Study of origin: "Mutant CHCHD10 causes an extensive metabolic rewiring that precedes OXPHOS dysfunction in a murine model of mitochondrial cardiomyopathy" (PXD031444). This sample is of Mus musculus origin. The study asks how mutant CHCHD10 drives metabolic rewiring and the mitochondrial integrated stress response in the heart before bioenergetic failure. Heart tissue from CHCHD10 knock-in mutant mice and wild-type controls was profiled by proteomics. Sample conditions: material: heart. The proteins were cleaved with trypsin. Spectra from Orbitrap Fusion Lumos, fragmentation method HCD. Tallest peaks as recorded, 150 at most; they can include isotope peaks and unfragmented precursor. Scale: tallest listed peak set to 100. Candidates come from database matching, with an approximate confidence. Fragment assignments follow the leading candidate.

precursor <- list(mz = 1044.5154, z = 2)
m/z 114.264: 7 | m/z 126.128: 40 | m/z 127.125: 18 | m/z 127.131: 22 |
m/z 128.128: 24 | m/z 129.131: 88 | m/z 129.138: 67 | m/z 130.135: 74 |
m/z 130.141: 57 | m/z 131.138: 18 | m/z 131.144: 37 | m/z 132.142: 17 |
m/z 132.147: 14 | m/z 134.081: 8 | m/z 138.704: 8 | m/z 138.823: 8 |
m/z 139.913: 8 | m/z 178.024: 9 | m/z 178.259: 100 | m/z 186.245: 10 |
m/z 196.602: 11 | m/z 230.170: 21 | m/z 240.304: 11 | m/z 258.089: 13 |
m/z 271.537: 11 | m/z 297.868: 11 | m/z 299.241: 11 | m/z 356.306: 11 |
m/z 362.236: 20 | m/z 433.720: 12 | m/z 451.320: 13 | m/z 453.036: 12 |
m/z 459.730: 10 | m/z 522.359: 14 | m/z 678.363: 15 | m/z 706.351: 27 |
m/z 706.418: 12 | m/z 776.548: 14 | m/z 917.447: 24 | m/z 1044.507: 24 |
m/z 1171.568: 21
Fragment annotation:
tag reporter: 126.128
tag reporter: 127.125
tag reporter: 127.131
tag reporter: 128.128
tag reporter: 129.131
tag reporter: 129.138
tag reporter: 130.135
tag reporter: 130.141
tag reporter: 131.138
tag reporter: 131.144
tag reporter: 132.142
tag reporter: 132.147
b1: 362.236
y1: 451.320
y2: 522.359
b4: 706.351
b6: 917.447
prec++: 1044.507
y7: 1171.568
Putative peptide: (+304.21)-GPC(+57.02)SPNPC(+57.02)YNDAK(+304.21)
P(correct): 0.90
Modified residues: a TMTpro tag on the N-terminus, carbamidomethylation on C3, carbamidomethylation on C8 and a TMTpro tag on K13; Elemental formula: C76[13C]14H140N20[15N]4O28S2; Calculated mass: 2087.0061 Da; Mass error: +4.8 ppm; Bond coverage: 5 of 12; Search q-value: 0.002; Protein match: Lactadherin (Mfge8, P21956); Position in protein: 66-78; Observed mass: 2087.016 Da; Order not fixed by the main ion series: P2-S4, P5-N6, P7-D11